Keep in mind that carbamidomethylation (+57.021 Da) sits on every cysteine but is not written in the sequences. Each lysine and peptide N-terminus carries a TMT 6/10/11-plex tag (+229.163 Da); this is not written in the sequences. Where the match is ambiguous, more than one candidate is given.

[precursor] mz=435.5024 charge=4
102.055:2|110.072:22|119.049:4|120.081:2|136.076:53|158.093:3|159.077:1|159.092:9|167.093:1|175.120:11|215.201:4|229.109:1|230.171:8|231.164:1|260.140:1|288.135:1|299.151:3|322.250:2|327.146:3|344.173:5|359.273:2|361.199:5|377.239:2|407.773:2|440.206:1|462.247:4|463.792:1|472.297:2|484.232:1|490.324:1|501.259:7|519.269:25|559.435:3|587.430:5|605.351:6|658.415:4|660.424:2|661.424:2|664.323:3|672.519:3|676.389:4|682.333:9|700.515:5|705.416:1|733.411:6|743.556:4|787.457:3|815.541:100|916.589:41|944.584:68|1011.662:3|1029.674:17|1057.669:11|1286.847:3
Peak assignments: [(102.055, "immonium E"), (136.076, "immonium Y"), (158.093, "y1-NH3"), (159.077, "internal-GT"), (159.092, "immonium W"), (175.120, "y1"), (230.171, "cleaved tag"), (260.140, "y4++"), (288.135, "internal-TW"), (344.173, "y2-NH3"), (361.199, "y2"), (462.247, "y3"), (463.792, "b4-H2O++"), (501.259, "y4-H2O"), (519.269, "y4"), (559.435, "a1"), (587.430, "b1"), (664.323, "y5-H2O"), (672.519, "a2"), (682.333, "y5"), (700.515, "b2"), (815.541, "b3"), (916.589, "a4"), (944.584, "b4"), (1029.674, "a5"), (1057.669, "b5")]
Call: KLDELYGTWR [99%]
PTMs: only the fixed ones; Molecular formula: C75[13C]8H129N17[15N]2O21; Mass error: -0.8 ppm; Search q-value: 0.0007; Observed mass: 1737.980 Da; Order not fixed by the main ion series: none

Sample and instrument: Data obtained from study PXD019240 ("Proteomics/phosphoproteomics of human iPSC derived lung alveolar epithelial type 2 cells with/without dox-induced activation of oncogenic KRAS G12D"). The sample was prepared from Homo sapiens. Recorded for this sample: strain: iPSC line with NKX2-1 GFP and SFTPC tdTomato reporters; material: iPSC-derived alveolar epithelial type 2 cells; genotype: doxycycline-inducible KRAS G12D in AAVS1; extract: whole proteome; tmt mix: doxycycline vs vehicle. The digestion used trypsin. The spectra were recorded on Q Exactive HF-X. Note that fragments of known charge are reported as if singly charged.